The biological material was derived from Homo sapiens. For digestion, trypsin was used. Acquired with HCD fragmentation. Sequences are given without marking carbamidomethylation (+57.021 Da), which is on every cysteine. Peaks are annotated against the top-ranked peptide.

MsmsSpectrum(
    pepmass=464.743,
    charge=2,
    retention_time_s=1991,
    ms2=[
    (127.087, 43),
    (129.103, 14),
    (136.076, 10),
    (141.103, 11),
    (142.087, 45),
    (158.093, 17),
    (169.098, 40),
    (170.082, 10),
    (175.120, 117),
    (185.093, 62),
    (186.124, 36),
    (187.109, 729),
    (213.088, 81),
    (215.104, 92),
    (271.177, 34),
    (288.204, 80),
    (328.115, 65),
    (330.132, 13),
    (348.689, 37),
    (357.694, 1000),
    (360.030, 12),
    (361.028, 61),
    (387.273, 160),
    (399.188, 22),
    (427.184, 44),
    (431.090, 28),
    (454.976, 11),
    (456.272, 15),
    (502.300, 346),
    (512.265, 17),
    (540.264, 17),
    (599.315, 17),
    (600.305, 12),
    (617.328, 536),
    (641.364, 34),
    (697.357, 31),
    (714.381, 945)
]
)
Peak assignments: y1 175.120; y2 288.204; y3 387.273; y4 502.300; y5 617.328; y6 714.381; y6^2 357.694; b2 215.104; b4 427.184; y1-NH3 158.093; y2-NH3 271.177; y5-H2O 599.315; y5-NH3 600.305; y6-NH3 697.357; y6-H2O^2 348.689; a2 187.109; a4 399.188; internal-PD-CO 185.093; internal-PD 213.088; internal-PDD 328.115; internal-DDV 330.132
Shortlist: {"N[Deamidated]VPDDVLR": 0.99}
Modified residues: deamidation on N1 | Bonds covered: 6 of 7 | Neutral mass: 927.471 Da | Order not shown by the fragments: N1-V2